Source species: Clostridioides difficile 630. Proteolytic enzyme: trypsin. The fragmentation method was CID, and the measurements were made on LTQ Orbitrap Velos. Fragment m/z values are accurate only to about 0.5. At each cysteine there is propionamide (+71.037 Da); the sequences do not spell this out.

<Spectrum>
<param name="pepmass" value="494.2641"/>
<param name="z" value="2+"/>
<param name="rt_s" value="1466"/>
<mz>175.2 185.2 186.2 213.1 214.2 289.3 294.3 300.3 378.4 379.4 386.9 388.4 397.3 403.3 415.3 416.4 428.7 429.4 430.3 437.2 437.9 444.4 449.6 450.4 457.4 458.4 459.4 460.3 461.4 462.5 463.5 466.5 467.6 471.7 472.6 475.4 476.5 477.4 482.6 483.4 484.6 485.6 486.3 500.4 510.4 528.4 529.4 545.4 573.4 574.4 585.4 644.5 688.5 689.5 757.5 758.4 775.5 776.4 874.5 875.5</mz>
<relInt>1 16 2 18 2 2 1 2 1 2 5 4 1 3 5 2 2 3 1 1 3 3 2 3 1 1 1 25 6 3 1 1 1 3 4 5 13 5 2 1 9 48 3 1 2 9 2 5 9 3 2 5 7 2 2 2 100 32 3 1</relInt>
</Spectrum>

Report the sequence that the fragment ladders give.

With a charge of 2+, the precursor at m/z 494.2641 amounts to 986.514 Da as a neutral molecule.

The y ladder begins at 19.018 (water plus a proton) and is read from the C-terminus:
y2 289.3: +270.3 = a gap (could be N + R, in either order)
y3 403.3: +114.0 = N
y4 460.3: +57.0 = G
y5 573.4: +113.1 = L/I
y6 688.5: +115.1 = D
y7 775.5: +87.0 = S
y8 874.5: +99.0 = V
Delta mass, final y ion to intact peptide (MH+): 113.0 = L/I

Series: b; read from: N-terminus; start: a proton (1.007):
b2 213.1: +212.1 = a gap (could be D + P, or L/I + V, in either order)
b3 300.3: +87.2 = S
b4 415.3: +115.0 = D
b5 528.4: +113.1 = L/I

These singly charged ions give only part of the sequence: LVSDLGN[270.3 Da]. Mass does not tell L from I, so L stands for either.

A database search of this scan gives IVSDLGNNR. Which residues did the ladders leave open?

Gap 270.3 -> NR (270.144)
Total: 986.515 Da calculated, 986.514 Da from the precursor.

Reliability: 99%
Peaks accounted for: 289.3 y2, 403.3 y3, 460.3 y4, 573.4 y5, 688.5 y6, 775.5 y7, 388.4 y7(2+), 874.5 y8, 437.9 y8(2+), 213.1 b2, 300.3 b3, 415.3 b4, 528.4 b5, 758.4 y7-NH3, 185.2 a2, 485.6 precursor-H2O(2+), 461.4 y4+i, 529.4 b5+i, 574.4 y5+i, 689.5 y6+i, 776.4 y7+i, 875.5 y8+i